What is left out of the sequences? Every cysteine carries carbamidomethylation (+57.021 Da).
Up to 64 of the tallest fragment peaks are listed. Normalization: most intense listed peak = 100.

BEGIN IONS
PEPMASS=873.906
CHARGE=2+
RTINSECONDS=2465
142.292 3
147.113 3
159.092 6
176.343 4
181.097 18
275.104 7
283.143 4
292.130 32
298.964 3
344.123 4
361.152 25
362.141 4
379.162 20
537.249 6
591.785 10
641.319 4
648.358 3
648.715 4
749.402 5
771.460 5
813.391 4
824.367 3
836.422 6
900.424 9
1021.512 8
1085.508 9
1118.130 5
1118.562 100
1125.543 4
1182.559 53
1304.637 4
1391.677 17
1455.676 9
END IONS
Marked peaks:
| m/z | ion |
|---|---|
| 641.319 | y5+ |
| 813.391 | y7+ |
| 900.424 | y8+ |
| 1085.508 | y10+ |
| 1182.559 | y11+ |
| 591.785 | y11++ |
| 1455.676 | y13+ |
| 292.130 | b2+ |
| 379.162 | b3+ |
| 749.402 | y7-CH4SO+ |
| 1021.512 | y10-CH4SO+ |
| 1118.562 | y11-CH4SO+ |
| 1304.637 | y12-CH4SO+ |
| 1391.677 | y13-CH4SO+ |
| 275.104 | b2-NH3+ |
| 361.152 | b3-H2O+ |
| 362.141 | b3-NH3+ |
| 283.143 | internal PGQ |
| 159.092 | W immonium |
Matches:
#1 YQSWPGQSTAYM(ox)VGR: high, 99%
Mods: oxidation on M12; Elemental formula: C77H111N21O24S; Calculated monoisotopic mass: 1745.7832 Da; Intensity explained: 82%; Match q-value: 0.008; Precursor neutral mass: 1745.797 Da

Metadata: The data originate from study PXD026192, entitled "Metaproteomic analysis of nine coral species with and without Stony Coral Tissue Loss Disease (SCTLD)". Recorded for this sample: organism: Colpophyllia natans; material: coral nubbin (tissue with skeleton). Cleaved with trypsin. The mass spectrometer was Orbitrap Fusion Lumos.